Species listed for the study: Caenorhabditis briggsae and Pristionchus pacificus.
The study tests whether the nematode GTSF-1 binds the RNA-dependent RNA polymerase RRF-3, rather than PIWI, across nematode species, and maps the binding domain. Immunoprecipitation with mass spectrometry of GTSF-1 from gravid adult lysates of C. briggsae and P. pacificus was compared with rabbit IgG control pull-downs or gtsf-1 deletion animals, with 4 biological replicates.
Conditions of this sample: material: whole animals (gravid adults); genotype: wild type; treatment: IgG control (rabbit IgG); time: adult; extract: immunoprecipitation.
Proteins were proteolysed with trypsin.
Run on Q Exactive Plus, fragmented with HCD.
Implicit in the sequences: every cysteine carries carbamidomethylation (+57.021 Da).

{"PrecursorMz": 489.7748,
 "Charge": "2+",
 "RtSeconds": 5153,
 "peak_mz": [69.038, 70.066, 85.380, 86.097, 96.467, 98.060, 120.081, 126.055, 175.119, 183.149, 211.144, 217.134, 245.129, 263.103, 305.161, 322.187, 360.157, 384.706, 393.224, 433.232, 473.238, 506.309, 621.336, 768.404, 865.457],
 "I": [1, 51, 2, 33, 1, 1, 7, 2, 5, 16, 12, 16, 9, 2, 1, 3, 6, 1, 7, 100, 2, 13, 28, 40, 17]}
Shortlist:
* LPFDLAFR	0.99
Mods: none
Theoretical neutral mass: 977.5335 Da
Share of listed intensity explained: 98%
Cleavages seen: 7 of 7
From protein: Uncharacterized protein (WBGene00104946, A0A8R1YFW3)
Taxon: Pristionchus pacificus
Observed mass: 977.535 Da
Residues the ladder does not order: none
Peak annotations: 70.066 is Imm-P, 86.097 is Imm-L/I, 120.081 is Imm-F, 175.119 is y(1), 183.149 is a(2), 211.144 is b(2), 217.134 is int(PF-CO), 245.129 is int(PF), 263.103 is int(FD), 305.161 is y(2)-NH3, 322.187 is y(2), 360.157 is int(PFD), 384.706 is y(6)++, 393.224 is y(3), 433.232 is y(7)++, 473.238 is b(4), 506.309 is y(4), 621.336 is y(5), 768.404 is y(6), 865.457 is y(7)